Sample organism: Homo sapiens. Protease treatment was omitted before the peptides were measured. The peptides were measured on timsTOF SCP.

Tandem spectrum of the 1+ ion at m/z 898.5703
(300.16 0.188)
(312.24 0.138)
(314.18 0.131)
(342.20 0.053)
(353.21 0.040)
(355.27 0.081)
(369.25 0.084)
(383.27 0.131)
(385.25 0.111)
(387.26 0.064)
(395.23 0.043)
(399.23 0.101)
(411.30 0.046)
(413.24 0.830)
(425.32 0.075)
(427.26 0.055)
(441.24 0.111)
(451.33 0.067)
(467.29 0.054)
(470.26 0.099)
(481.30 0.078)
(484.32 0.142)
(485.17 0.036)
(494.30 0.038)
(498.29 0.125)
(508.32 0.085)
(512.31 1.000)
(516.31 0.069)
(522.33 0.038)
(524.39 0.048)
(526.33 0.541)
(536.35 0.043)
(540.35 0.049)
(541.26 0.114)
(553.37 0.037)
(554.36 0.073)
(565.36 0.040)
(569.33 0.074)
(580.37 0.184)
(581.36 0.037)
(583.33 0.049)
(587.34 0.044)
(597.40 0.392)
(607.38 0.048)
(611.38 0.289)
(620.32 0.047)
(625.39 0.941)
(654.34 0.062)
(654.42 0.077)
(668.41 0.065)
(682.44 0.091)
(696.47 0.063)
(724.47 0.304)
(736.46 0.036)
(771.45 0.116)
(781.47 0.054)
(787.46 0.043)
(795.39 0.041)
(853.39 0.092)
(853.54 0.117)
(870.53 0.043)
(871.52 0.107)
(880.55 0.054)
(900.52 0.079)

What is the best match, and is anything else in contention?
  VLVAELVGV: confident

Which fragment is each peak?
300.16,int. VAE
312.24,b3
314.18,int. AEL
342.20,int. ELV
355.27,a4
369.25,y4-H2O
383.27,b4
387.26,y4
413.24,int. LVAE
484.32,a5
494.30,b5-H2O
498.29,y5-H2O
512.31,b5
516.31,y5
569.33,y6-H2O
587.34,y6
597.40,a6
607.38,b6-H2O
625.39,b6
668.41,y7-H2O
696.47,a7
724.47,b7
781.47,b8
880.55,precursor-H2O

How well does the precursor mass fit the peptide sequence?
By calculation the m/z is 898.5608, which means an error of +10.6 ppm.

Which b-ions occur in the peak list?
b3, b4, b5, b6, b7 and b8.

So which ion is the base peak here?
The identity of the m/z 512.31 peak is b5: the first 5 residues (VLVAE), charge 1+.